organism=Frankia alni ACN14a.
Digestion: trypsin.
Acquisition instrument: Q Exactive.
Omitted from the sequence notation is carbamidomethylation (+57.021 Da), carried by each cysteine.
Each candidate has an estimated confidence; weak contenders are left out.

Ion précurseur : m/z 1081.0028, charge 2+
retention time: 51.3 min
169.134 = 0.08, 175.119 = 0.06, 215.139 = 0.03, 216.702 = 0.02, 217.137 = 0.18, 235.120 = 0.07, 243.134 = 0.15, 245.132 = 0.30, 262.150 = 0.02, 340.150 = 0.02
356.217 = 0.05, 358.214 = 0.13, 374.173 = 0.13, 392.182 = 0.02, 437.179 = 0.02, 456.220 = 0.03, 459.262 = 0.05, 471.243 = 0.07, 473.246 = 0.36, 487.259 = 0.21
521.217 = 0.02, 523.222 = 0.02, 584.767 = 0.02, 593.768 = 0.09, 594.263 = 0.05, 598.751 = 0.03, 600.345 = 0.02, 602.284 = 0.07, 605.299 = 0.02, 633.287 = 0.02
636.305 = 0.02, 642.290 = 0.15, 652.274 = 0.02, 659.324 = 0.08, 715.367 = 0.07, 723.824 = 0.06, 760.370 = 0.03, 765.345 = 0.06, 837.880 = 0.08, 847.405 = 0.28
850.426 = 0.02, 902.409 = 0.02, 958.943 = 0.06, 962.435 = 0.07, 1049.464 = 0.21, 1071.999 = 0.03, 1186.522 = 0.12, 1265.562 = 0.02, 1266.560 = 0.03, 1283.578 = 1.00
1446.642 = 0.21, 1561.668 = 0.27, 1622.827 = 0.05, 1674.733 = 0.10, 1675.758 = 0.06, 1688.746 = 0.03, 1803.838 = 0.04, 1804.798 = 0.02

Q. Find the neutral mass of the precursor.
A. The neutral mass is 2159.991 Da, from (m/z − 1.00728) × 2.

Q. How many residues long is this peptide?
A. Number of residues: 18.

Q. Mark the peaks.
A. 175.119 y1 +R; 262.150 y2 +S; 473.246 y4 +PN; 659.324 y5 +W; 760.370 y6 +T; 847.405 y7 +S; 962.435 y8 +D; 1049.464 y9 +S; 1186.522 y10 +H; 593.768 y10 2+; 1283.578 y11 +P; 642.290 y11 2+; 1446.642 y12 +Y; 723.824 y12 2+; 1561.668 y13 +D; 1674.733 y14 +I; 837.880 y14 2+; 902.409 y15 2+ +E; 958.943 y16 2+ +L; 245.132 b2 +IM; 358.214 b3 +L; 487.259 b4 +E; 600.345 b5 +I; 715.367 b6 +D; 1688.746 b14; 456.220 y4-NH3; 584.767 y10-H2O 2+; 1265.562 y11-H2O; 1266.560 y11-NH3; 633.287 y11-H2O 2+; 217.137 a2; 459.262 a4; 1071.999 prec-H2O 2+; 215.139 int LE-CO; 235.120 int PH; 243.134 int LE; 356.217 int LEI; 374.173 int MLE; 392.182 int IDY; 437.179 int PHSD; 471.243 int LEID

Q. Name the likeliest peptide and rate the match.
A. {"IMLEIDYPHSDSTWPNSR": 0.99}

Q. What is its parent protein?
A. Amidohydrolase-related domain-containing protein (FRAAL3131, Q0RL30), residues 325 to 342.

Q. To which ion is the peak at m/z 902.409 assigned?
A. That peak, m/z 902.409, is y15 2+: the last 15 residues (EIDYPHSDSTWPNSR), charge 2+.

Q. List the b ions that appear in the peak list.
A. b2, b3, b4, b5, b6 and b14.